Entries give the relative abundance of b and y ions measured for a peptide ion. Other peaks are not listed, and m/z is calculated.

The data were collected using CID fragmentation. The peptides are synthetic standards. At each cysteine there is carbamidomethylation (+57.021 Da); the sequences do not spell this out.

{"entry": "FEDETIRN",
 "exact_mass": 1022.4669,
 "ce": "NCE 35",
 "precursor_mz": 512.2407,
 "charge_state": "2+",
 "peak_list": [[277.118,40.99,"b2"],[289.162,16.00,"y2"],[374.185,2.00,"y6(2+)"],[392.145,12.00,"b3"],[402.246,16.00,"y3"],[438.707,6.00,"y7(2+)"],[446.214,28.00,"b7(2+)"],[503.294,100.00,"y4"],[521.188,4.00,"b4"],[622.235,4.00,"b5"],[632.336,12.00,"y5"],[735.320,4.00,"b6"],[747.363,95.02,"y6"],[876.406,6.00,"y7"],[891.421,8.00,"b7"]]}

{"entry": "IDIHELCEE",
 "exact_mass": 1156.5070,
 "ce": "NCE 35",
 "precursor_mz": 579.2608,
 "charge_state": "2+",
 "peak_list": [[229.118,5.00,"b2"],[277.103,15.00,"y2"],[361.198,1.00,"b6(2+)"],[437.134,45.00,"y3"],[441.213,4.00,"b7(2+)"],[465.205,1.00,"y7(2+)"],[479.261,12.00,"b4"],[505.734,62.01,"b8(2+)"],[522.719,1.00,"y8(2+)"],[550.218,8.00,"y4"],[608.304,18.01,"b5"],[679.260,8.00,"y5"],[721.388,74.02,"b6"],[816.319,7.00,"y6"],[881.419,100.00,"b7"],[929.403,13.00,"y7"],[1010.461,79.00,"b8"],[1044.430,5.00,"y8"]]}

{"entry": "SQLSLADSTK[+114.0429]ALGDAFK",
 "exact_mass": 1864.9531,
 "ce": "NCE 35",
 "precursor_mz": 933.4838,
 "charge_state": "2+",
 "peak_list": [[294.181,5.00,"y2"],[329.182,11.00,"b3"],[365.218,18.01,"y3"],[416.214,6.00,"b4"],[480.245,12.00,"y4"],[482.267,2.00,"y8(2+)"],[529.298,18.99,"b5"],[532.790,1.00,"y9(2+)"],[537.267,60.99,"y5"],[573.293,2.00,"b10(2+)"],[576.306,3.00,"y10(2+)"],[600.335,9.00,"b6"],[608.812,2.00,"b11(2+)"],[633.820,2.00,"y11(2+)"],[650.351,38.99,"y6"],[665.354,4.00,"b12(2+)"],[669.338,8.00,"y12(2+)"],[693.865,4.00,"b13(2+)"],[715.362,16.00,"b7"],[721.388,56.98,"y7"],[725.880,3.00,"y13(2+)"],[751.378,4.00,"b14(2+)"],[769.396,36.01,"y14(2+)"],[802.394,13.00,"b8"],[825.938,52.98,"y15(2+)"],[860.431,6.00,"b16(2+)"],[903.442,16.00,"b9"],[963.526,24.00,"y8"],[1064.573,27.00,"y9"],[1145.580,17.00,"b10"],[1151.605,50.00,"y10"],[1216.617,14.00,"b11"],[1266.632,89.99,"y11"],[1329.701,37.01,"b12"],[1337.670,100.00,"y12"],[1386.722,5.00,"b13"],[1450.754,23.00,"y13"],[1501.749,18.99,"b14"],[1537.786,31.01,"y14"],[1572.786,6.00,"b15"],[1650.870,5.00,"y15"],[1719.855,10.00,"b16"]]}

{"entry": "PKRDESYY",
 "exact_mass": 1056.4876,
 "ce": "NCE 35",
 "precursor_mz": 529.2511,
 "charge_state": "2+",
 "peak_list": [[182.081,5.00,"y1"],[313.666,1.00,"b5(2+)"],[345.145,7.00,"y2"],[357.182,2.00,"b6(2+)"],[382.256,2.00,"b3"],[438.714,100.00,"b7(2+)"],[480.725,2.00,"y7(2+)"],[497.283,11.00,"b4"],[626.326,7.00,"b5"],[713.358,5.00,"b6"],[832.347,5.00,"y6"],[876.421,13.00,"b7"],[960.442,1.00,"y7"]]}

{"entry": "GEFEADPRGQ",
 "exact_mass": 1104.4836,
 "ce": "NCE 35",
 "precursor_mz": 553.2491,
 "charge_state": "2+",
 "peak_list": [[187.071,5.00,"b2"],[204.098,1.00,"y2"],[334.140,13.00,"b3"],[360.199,3.00,"y3"],[451.704,3.00,"b8(2+)"],[457.252,100.00,"y4"],[460.217,77.00,"y8(2+)"],[463.182,23.00,"b4"],[524.738,1.00,"y9(2+)"],[534.219,38.99,"b5"],[572.279,42.99,"y5"],[643.316,33.01,"y6"],[649.246,42.99,"b6"],[772.358,24.00,"y7"],[902.400,4.00,"b8"],[919.427,5.00,"y8"],[959.422,1.00,"b9"]]}

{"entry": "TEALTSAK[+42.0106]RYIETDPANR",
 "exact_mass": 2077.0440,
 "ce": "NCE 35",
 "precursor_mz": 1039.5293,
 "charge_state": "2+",
 "peak_list": [[457.252,87.99,"y4"],[673.326,4.00,"y6"],[674.336,1.00,"b7"],[802.369,2.00,"y7"],[915.453,2.00,"y8"],[924.484,14.00,"y16(2+)"],[1000.542,4.00,"b9"],[1078.516,3.00,"y9"],[1276.690,3.00,"b11"],[1405.732,8.00,"b12"],[1621.807,100.00,"b14"],[1903.940,2.00,"b17"]]}

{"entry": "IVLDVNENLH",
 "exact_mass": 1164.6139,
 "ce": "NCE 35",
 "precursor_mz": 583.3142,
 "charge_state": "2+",
 "peak_list": [[213.160,30.00,"b2"],[269.161,2.00,"y2"],[326.244,8.00,"b3"],[383.204,7.00,"y3"],[441.271,11.00,"b4"],[477.238,48.00,"y8(2+)"],[512.246,11.00,"y4"],[526.772,7.00,"y9(2+)"],[540.339,15.00,"b5"],[626.289,30.00,"y5"],[654.382,3.00,"b6"],[725.358,16.00,"y6"],[783.425,4.00,"b7"],[840.385,37.99,"y7"],[897.468,1.00,"b8"],[953.469,100.00,"y8"],[1010.552,3.00,"b9"],[1052.537,1.00,"y9"]]}

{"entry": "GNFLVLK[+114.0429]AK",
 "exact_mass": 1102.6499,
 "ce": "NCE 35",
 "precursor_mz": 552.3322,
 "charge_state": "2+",
 "peak_list": [[172.072,7.00,"b2"],[218.150,12.00,"y2"],[319.140,37.01,"b3"],[432.224,26.00,"b4"],[460.288,56.01,"y3"],[466.800,31.01,"y7(2+)"],[523.821,9.00,"y8(2+)"],[531.293,45.00,"b5"],[573.372,100.00,"y4"],[644.377,16.00,"b6"],[672.440,87.01,"y5"],[785.524,41.99,"y6"],[886.515,21.00,"b7"],[932.593,9.00,"y7"],[957.552,14.00,"b8"]]}

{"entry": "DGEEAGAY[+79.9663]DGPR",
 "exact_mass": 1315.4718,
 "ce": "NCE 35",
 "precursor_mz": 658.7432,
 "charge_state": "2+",
 "peak_list": [[272.172,3.00,"y2"],[302.098,10.00,"b3"],[329.193,12.00,"y3"],[408.158,1.00,"y7(2+)"],[431.141,13.00,"b4"],[444.220,13.00,"y4"],[502.178,25.00,"b5"],[508.198,6.00,"y9(2+)"],[559.199,6.00,"b6"],[572.719,3.00,"y10(2+)"],[601.230,5.00,"y11(2+)"],[630.237,17.00,"b7"],[687.250,39.99,"y5"],[758.287,16.00,"y6"],[815.308,100.00,"y7"],[873.266,8.00,"b8"],[886.345,42.99,"y8"],[988.293,6.00,"b9"],[1015.388,10.00,"y9"],[1045.315,3.00,"b10"],[1142.367,2.00,"b11"]]}

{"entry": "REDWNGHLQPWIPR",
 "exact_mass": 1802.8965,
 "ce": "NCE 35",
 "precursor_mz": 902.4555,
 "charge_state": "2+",
 "peak_list": [[272.172,5.00,"y2"],[286.151,5.00,"b2"],[385.256,5.00,"y3"],[401.178,52.98,"b3"],[448.194,3.00,"b7(2+)"],[504.736,2.00,"b8(2+)"],[552.309,1.00,"y9(2+)"],[568.765,14.00,"b9(2+)"],[571.335,2.00,"y4"],[587.257,4.00,"b4"],[617.292,2.00,"b10(2+)"],[668.388,38.99,"y5"],[701.300,11.00,"b5"],[702.370,5.00,"y11(2+)"],[710.331,9.00,"b11(2+)"],[758.322,10.00,"b6"],[759.884,4.00,"y12(2+)"],[766.873,6.00,"b12(2+)"],[796.446,10.00,"y6"],[815.400,6.00,"b13(2+)"],[824.405,4.00,"y13(2+)"],[895.381,12.00,"b7"],[909.531,7.00,"y7"],[1008.465,11.00,"b8"],[1046.589,12.00,"y8"],[1103.611,18.01,"y9"],[1136.523,43.99,"b9"],[1217.654,7.00,"y10"],[1233.576,1.00,"b10"],[1403.733,100.00,"y11"],[1419.655,4.00,"b11"],[1518.760,10.00,"y12"],[1532.739,18.01,"b12"],[1629.792,3.00,"b13"],[1647.803,10.00,"y13"]]}

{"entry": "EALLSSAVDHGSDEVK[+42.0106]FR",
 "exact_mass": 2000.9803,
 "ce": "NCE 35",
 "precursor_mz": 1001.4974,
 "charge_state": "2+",
 "peak_list": [[314.171,3.00,"b3"],[322.187,6.00,"y2"],[427.255,4.00,"b4"],[492.293,23.00,"y3"],[512.259,3.00,"b10(2+)"],[514.287,5.00,"b5"],[540.770,4.00,"b11(2+)"],[558.775,13.00,"y9(2+)"],[584.286,3.00,"b12(2+)"],[591.361,18.01,"y4"],[601.319,3.00,"b6"],[616.289,4.00,"y10(2+)"],[641.799,7.00,"b13(2+)"],[665.823,3.00,"y11(2+)"],[672.356,7.00,"b7"],[701.341,7.00,"y12(2+)"],[706.320,3.00,"b14(2+)"],[720.404,52.00,"y5"],[744.857,14.00,"y13(2+)"],[755.855,7.00,"b15(2+)"],[771.425,10.00,"b8"],[788.374,37.99,"y14(2+)"],[835.431,16.00,"y6"],[840.907,3.00,"b16(2+)"],[844.916,18.01,"y15(2+)"],[886.452,10.00,"b9"],[901.458,25.00,"y16(2+)"],[914.442,1.00,"b17(2+)"],[922.463,16.00,"y7"],[936.976,29.00,"y17(2+)"],[979.484,100.00,"y8"],[1023.511,17.00,"b10"],[1080.532,11.00,"b11"],[1116.543,75.00,"y9"],[1167.564,8.00,"b12"],[1231.570,75.98,"y10"],[1282.591,26.00,"b13"],[1330.639,35.01,"y11"],[1401.676,17.00,"y12"],[1411.634,12.00,"b14"],[1488.708,13.00,"y13"],[1510.702,9.00,"b15"],[1575.740,15.00,"y14"],[1680.807,4.00,"b16"],[1688.824,2.00,"y15"],[1827.876,5.00,"b17"]]}

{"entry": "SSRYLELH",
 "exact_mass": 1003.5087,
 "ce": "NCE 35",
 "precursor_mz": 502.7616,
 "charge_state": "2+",
 "peak_list": [[156.077,36.01,"y1"],[175.071,8.00,"b2"],[269.161,37.99,"y2"],[331.172,3.00,"b3"],[368.685,3.00,"b6(2+)"],[398.203,5.00,"y3"],[415.730,25.00,"y6(2+)"],[425.227,2.00,"b7(2+)"],[459.246,8.00,"y7(2+)"],[494.236,37.01,"b4"],[607.320,11.00,"b5"],[674.351,3.00,"y5"],[736.362,81.98,"b6"],[830.452,4.00,"y6"],[849.446,100.00,"b7"]]}

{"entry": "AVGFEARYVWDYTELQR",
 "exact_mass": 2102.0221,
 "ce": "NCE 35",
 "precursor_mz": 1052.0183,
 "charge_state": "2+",
 "peak_list": [[416.262,7.00,"y3"],[545.304,2.00,"y4"],[646.352,2.00,"y5"],[731.383,6.00,"b7"],[800.399,30.00,"y12(2+)"],[809.415,100.00,"y6"],[844.391,2.00,"b14(2+)"],[894.447,2.00,"b8"],[924.442,10.00,"y7"],[938.455,2.00,"y14(2+)"],[966.966,4.00,"y15(2+)"],[993.515,6.00,"b9"],[1016.500,3.00,"y16(2+)"],[1110.521,12.00,"y8"],[1179.595,5.00,"b10"],[1209.590,7.00,"y9"],[1294.621,99.02,"b11"],[1372.653,16.00,"y10"],[1457.685,5.00,"b12"],[1558.733,2.00,"b13"],[1687.775,9.00,"b14"],[1800.859,3.00,"b15"],[1928.918,7.00,"b16"]]}

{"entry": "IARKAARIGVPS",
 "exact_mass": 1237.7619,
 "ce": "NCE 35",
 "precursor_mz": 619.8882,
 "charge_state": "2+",
 "peak_list": [[185.128,4.28,"b2"],[203.103,32.86,"y2"],[302.171,1.43,"y3"],[306.203,1.43,"b6(2+)"],[341.230,28.56,"b3"],[384.254,25.71,"b7(2+)"],[385.730,1.43,"y8(2+)"],[440.796,2.86,"b8(2+)"],[449.777,2.86,"y9(2+)"],[469.325,55.71,"b4"],[472.277,2.86,"y5"],[518.841,58.59,"b10(2+)"],[527.828,44.29,"y10(2+)"],[540.362,5.71,"b5"],[563.346,14.28,"y11(2+)"],[567.367,85.69,"b11(2+)"],[611.399,61.43,"b6"],[628.378,7.14,"y6"],[699.415,17.14,"y7"],[767.500,5.71,"b7"],[770.452,41.43,"y8"],[880.584,5.71,"b8"],[898.547,100.00,"y9"],[1036.674,4.28,"b10"]]}